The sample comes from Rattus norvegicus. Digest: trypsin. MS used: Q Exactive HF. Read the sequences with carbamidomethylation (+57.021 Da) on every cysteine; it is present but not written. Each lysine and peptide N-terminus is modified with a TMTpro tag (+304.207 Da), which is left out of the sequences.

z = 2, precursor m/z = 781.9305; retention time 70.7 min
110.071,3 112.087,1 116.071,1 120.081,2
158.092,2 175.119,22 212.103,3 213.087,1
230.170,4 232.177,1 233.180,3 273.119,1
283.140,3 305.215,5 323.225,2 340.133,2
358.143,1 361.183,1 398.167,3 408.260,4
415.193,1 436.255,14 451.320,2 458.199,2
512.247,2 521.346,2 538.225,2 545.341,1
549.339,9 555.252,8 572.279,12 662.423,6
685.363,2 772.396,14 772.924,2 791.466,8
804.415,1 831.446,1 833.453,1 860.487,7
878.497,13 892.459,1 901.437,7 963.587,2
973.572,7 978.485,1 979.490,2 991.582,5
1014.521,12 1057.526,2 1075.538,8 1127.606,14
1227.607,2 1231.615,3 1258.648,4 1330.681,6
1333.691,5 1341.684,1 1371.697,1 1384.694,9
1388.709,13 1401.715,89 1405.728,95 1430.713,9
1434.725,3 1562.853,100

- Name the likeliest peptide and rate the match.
  MILESIPNADR (very strong)

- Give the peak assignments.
  1562.853 parent | 175.119 y1 | 436.255 b1 | 772.396 y7 | 1127.606 y10 | 878.497 b5 | 572.279 y5 | 1014.521 y9 | 549.339 b2 | 555.252 y5-NH3 | 791.466 b4 | 860.487 b5-H2O | 901.437 y8 | 973.572 b6-H2O | 662.423 b3 | 991.582 b6 | 305.215 tag ion | 408.260 a1 | 398.167 internal-PNAD | 283.140 internal-PNA | 772.924 parent-H2O²⁺ | 685.363 y6 | 963.587 a6 | 458.199 y4-NH3 | 521.346 a2 | 158.092 y1-NH3 | 361.183 y3 | 112.087 Imm-R-NH3 | 273.119 y2-NH3

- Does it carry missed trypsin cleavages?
  None present.